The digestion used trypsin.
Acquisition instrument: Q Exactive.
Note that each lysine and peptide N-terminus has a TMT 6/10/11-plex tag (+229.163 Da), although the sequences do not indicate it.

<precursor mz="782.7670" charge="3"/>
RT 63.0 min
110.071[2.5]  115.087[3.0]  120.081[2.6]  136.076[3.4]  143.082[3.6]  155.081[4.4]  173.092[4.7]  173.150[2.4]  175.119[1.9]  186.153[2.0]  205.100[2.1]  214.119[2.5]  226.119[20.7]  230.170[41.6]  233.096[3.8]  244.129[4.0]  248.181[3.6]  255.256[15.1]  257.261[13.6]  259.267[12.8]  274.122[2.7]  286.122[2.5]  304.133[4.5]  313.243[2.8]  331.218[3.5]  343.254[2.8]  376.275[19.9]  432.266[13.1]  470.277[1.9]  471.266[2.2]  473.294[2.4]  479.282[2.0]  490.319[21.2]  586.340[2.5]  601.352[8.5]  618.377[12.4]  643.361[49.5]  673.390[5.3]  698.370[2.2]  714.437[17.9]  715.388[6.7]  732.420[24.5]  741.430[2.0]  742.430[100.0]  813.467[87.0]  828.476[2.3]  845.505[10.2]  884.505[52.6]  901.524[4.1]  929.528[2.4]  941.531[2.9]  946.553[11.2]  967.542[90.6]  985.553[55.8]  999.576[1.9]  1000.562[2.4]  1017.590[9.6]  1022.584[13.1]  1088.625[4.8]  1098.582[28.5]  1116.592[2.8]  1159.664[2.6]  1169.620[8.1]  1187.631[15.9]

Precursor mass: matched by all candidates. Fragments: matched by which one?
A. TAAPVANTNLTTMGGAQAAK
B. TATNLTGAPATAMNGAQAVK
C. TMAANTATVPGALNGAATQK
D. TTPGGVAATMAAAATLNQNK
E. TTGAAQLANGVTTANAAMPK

D (TTPGGVAATMAAAATLNQNK). Number of matched b and y ions: 3 for A, 2 for B, 4 for C, 19 for D and 3 for E.

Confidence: near certain
Identified fragments:
115.087  AA-28 internal
143.082  AA internal
155.081  PG internal
173.092  AT internal
205.100  TM-28 internal
214.119  GGV internal
226.119  AAT-18 internal
230.170  intact tag
233.096  TM internal
244.129  AAT internal
274.122  MAA internal
286.122  ATM-18 internal
304.133  ATM internal
331.218  b1
376.275  y1
432.266  b2
473.294  y2-17
490.319  y2
586.340  b4
601.352  y3-17
618.377  y3
643.361  b5
714.437  a6
715.388  y4-17
732.420  y4
742.430  b6
813.467  b7
828.476  y5-17
845.505  y5
884.505  b8
929.528  y6-17
946.553  y6
967.542  b9-18
985.553  b9
999.576  y7-18
1000.562  y7-17
1017.590  y7
1088.625  y8
1098.582  b10-18
1116.592  b10
1159.664  y9
1169.620  b11-18
1187.631  b11